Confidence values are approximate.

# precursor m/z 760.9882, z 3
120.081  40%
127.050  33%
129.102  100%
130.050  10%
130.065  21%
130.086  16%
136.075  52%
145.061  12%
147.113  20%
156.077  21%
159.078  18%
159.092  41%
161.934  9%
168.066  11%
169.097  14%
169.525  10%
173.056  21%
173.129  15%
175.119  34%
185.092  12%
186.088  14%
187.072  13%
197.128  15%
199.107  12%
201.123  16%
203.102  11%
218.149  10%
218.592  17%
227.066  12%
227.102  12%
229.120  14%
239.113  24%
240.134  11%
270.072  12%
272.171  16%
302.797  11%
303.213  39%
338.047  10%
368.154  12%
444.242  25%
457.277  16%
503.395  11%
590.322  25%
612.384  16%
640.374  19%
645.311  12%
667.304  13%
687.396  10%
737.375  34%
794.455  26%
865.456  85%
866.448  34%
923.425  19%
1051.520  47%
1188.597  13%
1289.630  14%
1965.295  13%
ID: GDNGEM(ox)QDETHWGAFTADRK (0.90)
PTMs: oxidation on M6 | Chemical formula: C94H137N29O36S | Monoisotopic mass: 2279.9502 Da | Error: -3.2 ppm | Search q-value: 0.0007 | Measured neutral mass: 2279.943 Da | Residues the ladder does not order: G1-D2, N3-E9, G13-F15, T16-D18
Marked peaks:
120.081  40% Imm-F
127.050  33% unknown
129.102  100% y1-H2O
130.050  10% unknown
130.065  21% unknown
130.086  16% y1-NH3
136.075  52% unknown
145.061  12% a2
147.113  20% y1
156.077  21% unknown
159.078  18% unknown
159.092  41% Imm-W
161.934  9% unknown
168.066  11% unknown
169.097  14% unknown
169.525  10% unknown
173.056  21% b2
173.129  15% unknown
175.119  34% unknown
185.092  12% unknown
186.088  14% unknown
187.072  13% unknown
197.128  15% unknown
199.107  12% unknown
201.123  16% unknown
203.102  11% unknown
218.149  10% unknown
218.592  17% unknown
227.066  12% unknown
227.102  12% unknown
229.120  14% unknown
239.113  24% unknown
240.134  11% unknown
270.072  12% b3-NH3
272.171  16% unknown
302.797  11% unknown
303.213  39% y2
338.047  10% unknown
368.154  12% int(ETH)
444.242  25% unknown
457.277  16% unknown
503.395  11% unknown
590.322  25% y5
612.384  16% unknown
640.374  19% unknown
645.311  12% y11++
667.304  13% unknown
687.396  10% unknown
737.375  34% unknown
794.455  26% unknown
865.456  85% y8
866.448  34% unknown
923.425  19% unknown
1051.520  47% y9
1188.597  13% y10
1289.630  14% y11
1965.295  13% unknown

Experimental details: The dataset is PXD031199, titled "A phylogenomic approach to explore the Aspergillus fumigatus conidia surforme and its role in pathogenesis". Sample details: material: conidial surface peptides (trypsin shaving); medium: potato dextrose agar. Digestion enzyme: trypsin. Instrument for these spectra: Q Exactive HF.